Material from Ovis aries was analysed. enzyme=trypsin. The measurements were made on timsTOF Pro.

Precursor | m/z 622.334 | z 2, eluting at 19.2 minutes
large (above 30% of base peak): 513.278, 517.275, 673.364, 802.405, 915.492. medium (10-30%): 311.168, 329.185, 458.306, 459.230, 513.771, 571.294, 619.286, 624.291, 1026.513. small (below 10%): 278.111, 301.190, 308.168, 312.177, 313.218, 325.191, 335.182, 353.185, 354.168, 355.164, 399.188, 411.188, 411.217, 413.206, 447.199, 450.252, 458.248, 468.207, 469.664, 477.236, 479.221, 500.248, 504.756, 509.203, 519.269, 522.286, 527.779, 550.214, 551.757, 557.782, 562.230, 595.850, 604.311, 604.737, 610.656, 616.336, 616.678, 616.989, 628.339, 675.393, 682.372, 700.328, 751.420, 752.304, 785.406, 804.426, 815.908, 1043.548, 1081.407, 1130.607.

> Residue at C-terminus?
The residue is arginine (R).

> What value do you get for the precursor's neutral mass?
(m/z − 1.00728) × 2 = 1242.653 Da.

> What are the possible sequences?
LSQLEGVNVER [firm]

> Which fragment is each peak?
* 301.190 = a3+
* 311.168 = b3-H2O+
* 329.185 = b3+
* 458.248 = y8++
* 500.248 = y4-NH3+
* 513.278 = y9-H2O++
* 513.771 = y9-NH3++
* 517.275 = y4+
* 522.286 = y9++
* 616.336 = y5+
* 628.339 = b6+
* 673.364 = y6+
* 802.405 = y7+
* 915.492 = y8+
* 1026.513 = y9-NH3+
* 1043.548 = y9+

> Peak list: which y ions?
y4, y5, y6, y7, y8 and y9.

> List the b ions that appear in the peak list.
b3 and b6.